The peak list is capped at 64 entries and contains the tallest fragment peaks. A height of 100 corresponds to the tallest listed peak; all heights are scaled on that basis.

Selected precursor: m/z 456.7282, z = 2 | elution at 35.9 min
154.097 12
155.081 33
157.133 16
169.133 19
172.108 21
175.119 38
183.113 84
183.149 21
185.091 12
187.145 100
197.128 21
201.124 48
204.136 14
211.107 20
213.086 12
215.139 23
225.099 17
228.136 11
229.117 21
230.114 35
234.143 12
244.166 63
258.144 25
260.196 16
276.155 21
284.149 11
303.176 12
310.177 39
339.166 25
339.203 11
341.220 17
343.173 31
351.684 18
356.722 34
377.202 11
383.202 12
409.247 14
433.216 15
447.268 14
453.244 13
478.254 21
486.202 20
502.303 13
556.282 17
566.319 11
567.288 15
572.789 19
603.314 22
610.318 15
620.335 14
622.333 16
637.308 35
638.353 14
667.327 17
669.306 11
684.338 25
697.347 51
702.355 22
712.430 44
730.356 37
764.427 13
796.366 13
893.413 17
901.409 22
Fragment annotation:
310.177 y2
409.247 y3
556.282 y4
684.338 y5
229.117 b2
211.107 b2-H2O
339.166 b3-H2O
486.202 b4-H2O
201.124 a2
Best match: EVQM[+15.9949]VYK [95%]
Modified residues: oxidation on M4
Formula: C40H65N9O13S
Calculated monoisotopic mass: 911.4423 Da
Cleavages seen: 4 of 6
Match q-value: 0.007
Protein match: DNA-directed RNA polymerase subunit beta' (rpoC, O67763)
Organism: Aquifex aeolicus
Neutral mass: 911.442 Da
Stretches of unproven order: E1-V2, Y6-K7

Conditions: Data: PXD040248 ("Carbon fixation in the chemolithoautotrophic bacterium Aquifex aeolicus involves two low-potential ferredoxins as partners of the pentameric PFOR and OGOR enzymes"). Sample: Aquifex aeolicus. The protein sample was treated with trypsin for digestion. Acquisition: HCD on Q Exactive.